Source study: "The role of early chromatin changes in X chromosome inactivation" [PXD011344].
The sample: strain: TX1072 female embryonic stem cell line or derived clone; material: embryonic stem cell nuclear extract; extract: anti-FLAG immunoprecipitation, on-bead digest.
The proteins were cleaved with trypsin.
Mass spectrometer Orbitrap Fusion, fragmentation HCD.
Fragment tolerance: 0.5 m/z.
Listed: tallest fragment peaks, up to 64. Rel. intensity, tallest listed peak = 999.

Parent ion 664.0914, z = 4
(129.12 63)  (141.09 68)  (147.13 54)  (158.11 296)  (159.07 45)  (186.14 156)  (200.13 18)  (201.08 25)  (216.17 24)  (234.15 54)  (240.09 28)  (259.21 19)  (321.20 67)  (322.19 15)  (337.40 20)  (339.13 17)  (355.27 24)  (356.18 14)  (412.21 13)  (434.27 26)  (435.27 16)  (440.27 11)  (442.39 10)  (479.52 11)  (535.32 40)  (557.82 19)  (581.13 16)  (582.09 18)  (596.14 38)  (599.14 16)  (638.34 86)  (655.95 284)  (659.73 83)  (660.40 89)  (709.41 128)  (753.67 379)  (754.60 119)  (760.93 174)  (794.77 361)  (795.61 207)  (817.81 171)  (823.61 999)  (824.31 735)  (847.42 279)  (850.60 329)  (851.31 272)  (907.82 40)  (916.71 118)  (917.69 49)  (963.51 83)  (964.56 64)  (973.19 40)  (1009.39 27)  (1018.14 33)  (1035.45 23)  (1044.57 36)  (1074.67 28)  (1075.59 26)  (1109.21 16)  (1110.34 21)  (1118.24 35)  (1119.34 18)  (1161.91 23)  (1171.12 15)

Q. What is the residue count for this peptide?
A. It contains 24 residues.

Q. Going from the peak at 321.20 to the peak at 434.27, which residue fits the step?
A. They sit 113.07 apart, and that matches leucine or isoleucine (L/I) (residue mass 113.08).

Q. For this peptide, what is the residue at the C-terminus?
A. Residue: lysine (K).

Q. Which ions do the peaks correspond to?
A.
y1-H2O 129.12
y1 147.13
a2 158.11
b2 186.14
y2-H2O 216.17
y2 234.15
y3 321.20
y7++ 355.27
y4 434.27
y5 535.32
prec-H2O++++ 659.73
y7 709.41
y14++ 753.67
y20+++ 760.93
y21+++ 794.77
y22-H2O+++ or y22-NH3+++ 817.81
y22+++ 823.61
y23+++ 847.42
b16++ 916.71
b17++ 973.19

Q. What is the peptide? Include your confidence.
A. {"NASTFLERNDLRIEDGISSTLSSK": 0.99}